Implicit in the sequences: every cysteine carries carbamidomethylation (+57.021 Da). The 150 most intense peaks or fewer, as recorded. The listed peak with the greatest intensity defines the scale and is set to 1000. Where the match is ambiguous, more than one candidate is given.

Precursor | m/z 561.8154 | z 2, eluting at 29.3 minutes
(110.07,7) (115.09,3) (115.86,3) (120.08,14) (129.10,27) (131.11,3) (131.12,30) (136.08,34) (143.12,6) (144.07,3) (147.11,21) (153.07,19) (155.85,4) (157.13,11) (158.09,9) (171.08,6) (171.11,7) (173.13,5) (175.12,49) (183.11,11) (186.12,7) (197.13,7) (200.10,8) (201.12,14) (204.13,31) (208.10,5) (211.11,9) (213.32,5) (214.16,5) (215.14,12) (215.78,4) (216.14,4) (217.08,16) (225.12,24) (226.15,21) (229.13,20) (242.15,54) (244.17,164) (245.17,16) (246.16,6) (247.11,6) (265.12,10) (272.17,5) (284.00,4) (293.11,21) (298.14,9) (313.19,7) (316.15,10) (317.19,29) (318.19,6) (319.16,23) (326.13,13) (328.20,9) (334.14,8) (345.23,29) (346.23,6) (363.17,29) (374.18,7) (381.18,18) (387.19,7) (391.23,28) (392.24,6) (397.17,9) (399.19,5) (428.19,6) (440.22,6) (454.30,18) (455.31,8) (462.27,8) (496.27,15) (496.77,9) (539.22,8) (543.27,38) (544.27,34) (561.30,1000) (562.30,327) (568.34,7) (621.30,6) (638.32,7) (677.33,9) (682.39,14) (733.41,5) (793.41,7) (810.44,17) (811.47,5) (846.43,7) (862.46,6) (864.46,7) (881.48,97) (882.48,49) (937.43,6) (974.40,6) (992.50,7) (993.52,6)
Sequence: LQAQNNPLPK (99%)
Matched intensity: 21% | Bond coverage: 7 of 9 | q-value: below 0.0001 | Protein match: Mitochondrial glutathione transporter SLC25A40 (SLC25A40, Q8TBP6) | Residues: 43-52 | Species: Homo sapiens | Neutral mass: 1121.616 Da
Interpreted peaks: 129.10 = y1-18, 147.11 = y1, 214.16 = a2, 225.12 = b2-17, 226.15 = y2-18, 242.15 = b2, 244.17 = y2, 245.17 = y2 isotope, 313.19 = b3, 428.19 = int. AQNN, 454.30 = y4, 455.31 = y4 isotope, 568.34 = y5, 682.39 = y6, 793.41 = y7-17, 810.44 = y7, 864.46 = y8-17, 881.48 = y8, 882.48 = y8 isotope

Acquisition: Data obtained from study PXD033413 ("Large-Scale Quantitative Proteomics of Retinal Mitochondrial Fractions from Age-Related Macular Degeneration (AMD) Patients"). Sample origin: Homo sapiens. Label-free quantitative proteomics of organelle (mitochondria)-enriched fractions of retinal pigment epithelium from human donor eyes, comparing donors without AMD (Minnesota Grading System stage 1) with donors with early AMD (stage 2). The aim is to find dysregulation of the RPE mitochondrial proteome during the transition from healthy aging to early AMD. The digest was prepared with trypsin. MS used: Orbitrap Fusion Lumos.